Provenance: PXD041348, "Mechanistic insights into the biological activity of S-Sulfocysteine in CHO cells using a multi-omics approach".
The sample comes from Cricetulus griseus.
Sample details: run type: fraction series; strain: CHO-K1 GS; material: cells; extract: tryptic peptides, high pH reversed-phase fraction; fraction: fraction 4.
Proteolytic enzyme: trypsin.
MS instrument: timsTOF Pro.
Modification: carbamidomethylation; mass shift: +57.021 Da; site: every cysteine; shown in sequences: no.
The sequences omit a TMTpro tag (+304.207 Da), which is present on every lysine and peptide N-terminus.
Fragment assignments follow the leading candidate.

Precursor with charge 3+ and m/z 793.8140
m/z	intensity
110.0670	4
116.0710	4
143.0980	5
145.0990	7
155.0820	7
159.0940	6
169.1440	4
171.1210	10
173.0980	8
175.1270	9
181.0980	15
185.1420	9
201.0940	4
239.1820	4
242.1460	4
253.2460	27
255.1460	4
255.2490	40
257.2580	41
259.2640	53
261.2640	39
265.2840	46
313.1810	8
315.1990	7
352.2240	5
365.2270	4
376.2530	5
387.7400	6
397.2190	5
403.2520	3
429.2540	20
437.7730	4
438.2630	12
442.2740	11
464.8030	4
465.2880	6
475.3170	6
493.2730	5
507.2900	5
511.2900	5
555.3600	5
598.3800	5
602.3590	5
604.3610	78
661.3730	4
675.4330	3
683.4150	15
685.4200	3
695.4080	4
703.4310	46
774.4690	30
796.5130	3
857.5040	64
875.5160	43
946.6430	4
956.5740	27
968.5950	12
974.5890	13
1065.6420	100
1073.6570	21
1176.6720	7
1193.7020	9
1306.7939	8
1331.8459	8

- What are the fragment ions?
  [(442.2740, "y(4)"), (555.3600, "y(5)"), (683.4150, "y(6)"), (796.5130, "y(7)"), (968.5950, "y(9)"), (1065.6420, "y(10)"), (1193.7020, "y(11)"), (1306.7939, "y(12)"), (376.2530, "b(1)"), (475.3170, "b(2)"), (604.3610, "b(3)"), (703.4310, "b(4)"), (774.4690, "b(5)"), (875.5160, "b(6)"), (974.5890, "b(7)"), (1073.6570, "b(8)"), (255.1460, "y(2)-NH3"), (1176.6720, "y(11)-NH3"), (685.4200, "b(4)-H2O"), (857.5040, "b(6)-H2O"), (956.5740, "b(7)-H2O"), (675.4330, "a(4)"), (511.2900, "internal PTALQ")]

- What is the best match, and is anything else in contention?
  AVEVATVVIQPTALQLAVPR
Probability: 99%

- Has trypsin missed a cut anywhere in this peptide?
  No.